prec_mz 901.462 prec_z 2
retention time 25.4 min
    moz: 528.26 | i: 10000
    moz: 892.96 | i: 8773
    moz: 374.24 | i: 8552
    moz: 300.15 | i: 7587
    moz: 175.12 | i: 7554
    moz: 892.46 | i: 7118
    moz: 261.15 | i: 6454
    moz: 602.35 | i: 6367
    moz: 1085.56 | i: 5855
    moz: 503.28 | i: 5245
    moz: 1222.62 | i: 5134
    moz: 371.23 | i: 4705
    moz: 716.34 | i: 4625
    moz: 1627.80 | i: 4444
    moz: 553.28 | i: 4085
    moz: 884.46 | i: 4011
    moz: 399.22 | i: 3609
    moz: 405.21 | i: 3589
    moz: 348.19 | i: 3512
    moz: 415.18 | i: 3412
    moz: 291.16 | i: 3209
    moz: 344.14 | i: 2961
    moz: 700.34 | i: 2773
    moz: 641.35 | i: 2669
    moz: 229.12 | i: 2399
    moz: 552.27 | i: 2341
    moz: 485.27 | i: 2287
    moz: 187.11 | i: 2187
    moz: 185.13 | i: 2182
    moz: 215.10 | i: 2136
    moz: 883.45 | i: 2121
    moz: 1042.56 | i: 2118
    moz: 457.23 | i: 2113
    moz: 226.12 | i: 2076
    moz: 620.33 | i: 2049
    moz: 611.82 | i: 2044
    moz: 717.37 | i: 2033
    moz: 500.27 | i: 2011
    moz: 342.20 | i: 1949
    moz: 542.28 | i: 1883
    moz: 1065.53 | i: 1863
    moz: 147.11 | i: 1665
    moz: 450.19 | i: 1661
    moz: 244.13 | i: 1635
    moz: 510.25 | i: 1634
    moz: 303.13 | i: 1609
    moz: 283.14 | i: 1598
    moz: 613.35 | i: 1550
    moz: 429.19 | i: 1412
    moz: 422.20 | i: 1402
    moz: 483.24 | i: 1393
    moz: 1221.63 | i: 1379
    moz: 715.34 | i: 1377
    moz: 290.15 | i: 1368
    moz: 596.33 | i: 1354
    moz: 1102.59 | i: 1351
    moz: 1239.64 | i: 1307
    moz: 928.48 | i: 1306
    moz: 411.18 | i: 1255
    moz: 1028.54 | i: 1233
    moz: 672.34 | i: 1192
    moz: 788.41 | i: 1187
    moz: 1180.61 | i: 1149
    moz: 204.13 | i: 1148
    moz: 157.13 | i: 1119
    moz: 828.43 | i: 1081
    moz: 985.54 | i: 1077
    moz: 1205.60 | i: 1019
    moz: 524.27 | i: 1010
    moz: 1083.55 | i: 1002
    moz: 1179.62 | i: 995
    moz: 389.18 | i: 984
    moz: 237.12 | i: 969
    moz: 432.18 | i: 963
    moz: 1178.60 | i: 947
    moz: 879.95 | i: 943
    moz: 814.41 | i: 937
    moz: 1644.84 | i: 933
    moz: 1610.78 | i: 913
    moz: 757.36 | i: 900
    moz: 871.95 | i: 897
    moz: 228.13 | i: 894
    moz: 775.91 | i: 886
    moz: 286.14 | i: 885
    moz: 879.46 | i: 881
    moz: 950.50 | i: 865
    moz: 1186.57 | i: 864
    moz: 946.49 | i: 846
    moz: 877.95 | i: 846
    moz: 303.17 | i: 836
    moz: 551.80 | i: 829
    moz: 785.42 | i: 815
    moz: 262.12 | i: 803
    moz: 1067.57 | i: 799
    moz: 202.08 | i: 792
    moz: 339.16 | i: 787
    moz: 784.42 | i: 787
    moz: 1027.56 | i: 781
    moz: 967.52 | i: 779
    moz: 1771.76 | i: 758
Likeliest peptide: FSSGAIHGSLTQGIRDR
Estimated probability: 99%
PTMs: none; Molecular formula: C76H124N26O25; Monoisotopic mass: 1800.9231 Da; Explained intensity: 30%; Protein: DEAD/DEAH box helicase domain protein (Fjoh_2850, A5FFZ1); Protein's organism: Flavobacterium johnsoniae
Annotation: {"175.12": "y1", "290.15": "y2", "1102.59": "y10", "551.80": "y10++", "1239.64": "y11", "620.33": "y11++", "784.42": "y15++", "450.19": "b5", "700.34": "b7", "757.36": "b8", "1186.57": "b12", "1627.80": "b16", "814.41": "b16++", "828.43": "y7-NH3", "1027.56": "y9-H2O", "1028.54": "y9-NH3", "1085.56": "y10-NH3", "1221.63": "y11-H2O", "1222.62": "y11-NH3", "611.82": "y11-NH3++", "775.91": "y15-NH3++", "432.18": "b5-H2O", "1610.78": "b16-NH3", "422.20": "a5", "672.34": "a7", "892.46": "p-H2O++", "892.96": "p-NH3++", "303.13": "int(SSGA)"}

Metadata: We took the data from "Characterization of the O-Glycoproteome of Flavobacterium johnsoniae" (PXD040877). Sample species: Flavobacterium johnsoniae UW101. Conditions of this sample: strain: UW101; material: soluble fraction; extract: SDS-PAGE gel bands, trypsin digest. Peptides were produced with trypsin as the protease. MS/MS acquired on Orbitrap Fusion Lumos.